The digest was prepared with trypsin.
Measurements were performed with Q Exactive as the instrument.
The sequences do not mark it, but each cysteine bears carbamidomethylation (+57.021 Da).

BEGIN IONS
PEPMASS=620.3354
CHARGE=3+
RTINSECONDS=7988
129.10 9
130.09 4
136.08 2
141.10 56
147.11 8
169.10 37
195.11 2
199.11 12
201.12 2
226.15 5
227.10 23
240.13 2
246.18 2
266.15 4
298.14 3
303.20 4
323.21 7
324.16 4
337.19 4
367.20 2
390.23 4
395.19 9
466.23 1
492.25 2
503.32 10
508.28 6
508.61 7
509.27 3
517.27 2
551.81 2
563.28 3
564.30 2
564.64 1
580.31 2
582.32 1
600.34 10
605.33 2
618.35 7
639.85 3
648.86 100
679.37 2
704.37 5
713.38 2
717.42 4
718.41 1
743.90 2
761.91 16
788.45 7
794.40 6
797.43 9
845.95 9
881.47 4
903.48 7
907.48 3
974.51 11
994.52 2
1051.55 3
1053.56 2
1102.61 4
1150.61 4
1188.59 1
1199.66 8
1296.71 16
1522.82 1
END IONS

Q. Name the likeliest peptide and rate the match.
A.
1) PAPAPEPPKADAVDLSGVK (confidence 99%)

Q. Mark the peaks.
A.
648.86  y_13^2
141.10  a_2
169.10  b_2
227.10  int. PE
1296.71  y_13
761.91  y_15^2
199.11  int. PE-CO
974.51  y_10
600.34  y_12^2
503.32  y_5
395.19  int. PAPE
797.43  y_16^2
129.10  y_1-H2O
845.95  y_17^2
1199.66  y_12
147.11  y_1
618.35  y_6
323.21  int. PPK
903.48  y_9
788.45  y_8
704.37  y_14-H2O^2
226.15  int. PK
337.19  b_4
390.23  y_4
1102.61  y_11
266.15  b_3
717.42  y_7
324.16  int. PEP
130.09  y_1-NH3
881.47  y_18^2
303.20  y_3
509.27  int. PPKAD
563.28  b_6
639.85  y_13-H2O^2
298.14  int. APE
240.13  int. APA
713.38  y_14^2
551.81  y_11^2
492.25  int. PAPEP
246.18  y_2
201.12  int. LS
580.31  int. PPKADA
195.11  int. PP
1522.82  y_15

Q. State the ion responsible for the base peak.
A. m/z 648.86 is labelled y_13^2, which refers to the last 13 residues (PPKADAVDLSGVK), charge 2+.

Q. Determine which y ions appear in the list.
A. y1, y2, y3, y4, y5, y6, y7, y8, y9, y10, y11, y12, y13, y14, y15, y16, y17 and y18.